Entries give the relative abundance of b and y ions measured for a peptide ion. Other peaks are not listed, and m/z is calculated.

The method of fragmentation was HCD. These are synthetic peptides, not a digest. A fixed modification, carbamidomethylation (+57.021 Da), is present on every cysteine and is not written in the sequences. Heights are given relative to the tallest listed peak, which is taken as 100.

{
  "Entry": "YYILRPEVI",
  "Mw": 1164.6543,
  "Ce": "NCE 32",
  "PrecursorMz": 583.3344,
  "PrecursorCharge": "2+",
  "mzs": [132.102, 231.170, 327.134, 440.218, 457.266, 613.367, 709.403, 726.451, 839.535, 935.499, 1002.598, 1034.567],
  "intensities": [7, 3, 29, 3, 6, 15, 7, 51, 100, 18, 23, 6],
  "ann": ["y1", "y2", "b2", "b3", "y4", "y5", "b5", "y6", "y7", "b7", "y8", "b8"]
}

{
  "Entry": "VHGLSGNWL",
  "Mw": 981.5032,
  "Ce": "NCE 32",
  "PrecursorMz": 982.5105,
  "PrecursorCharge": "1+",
  "mzs": [237.135, 294.156, 318.181, 407.240, 494.272, 551.294, 576.278, 665.337, 746.383, 851.416, 883.442],
  "intensities": [78, 100, 10, 40, 19, 13, 3, 53, 8, 35, 37],
  "ann": ["b2", "b3", "y2", "b4", "b5", "b6", "y5", "b7", "y7", "b8", "y8"]
}

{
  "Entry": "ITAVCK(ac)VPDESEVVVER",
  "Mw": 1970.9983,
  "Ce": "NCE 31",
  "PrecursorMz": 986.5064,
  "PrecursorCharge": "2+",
  "mzs": [175.119, 286.176, 385.245, 403.230, 502.298, 545.275, 601.367, 715.381, 814.449, 817.441, 946.484, 1061.511, 1158.564, 1257.632, 1427.738, 1587.768],
  "intensities": [4, 5, 4, 4, 2, 2, 3, 7, 3, 4, 9, 3, 100, 17, 7, 9],
  "ann": ["y1", "b3", "b4", "y3", "y4", "b5", "y5", "b6", "b7", "y7", "y8", "y9", "y10", "y11", "y12", "y13"]
}

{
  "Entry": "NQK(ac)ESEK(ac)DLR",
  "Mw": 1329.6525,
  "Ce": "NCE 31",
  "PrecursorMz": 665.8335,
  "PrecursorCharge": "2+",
  "mzs": [175.119, 243.109, 288.203, 395.209, 403.230, 413.214, 542.257, 544.783, 573.336, 608.812, 702.378, 789.410, 918.453, 928.437, 1088.558],
  "intensities": [15, 29, 67, 5, 15, 28, 6, 6, 21, 2, 14, 79, 100, 19, 98],
  "ann": ["y1", "b2", "y2", "y6++", "y3", "b3", "b4", "y8++", "y4", "y9++", "y5", "y6", "y7", "b7", "y8"]
}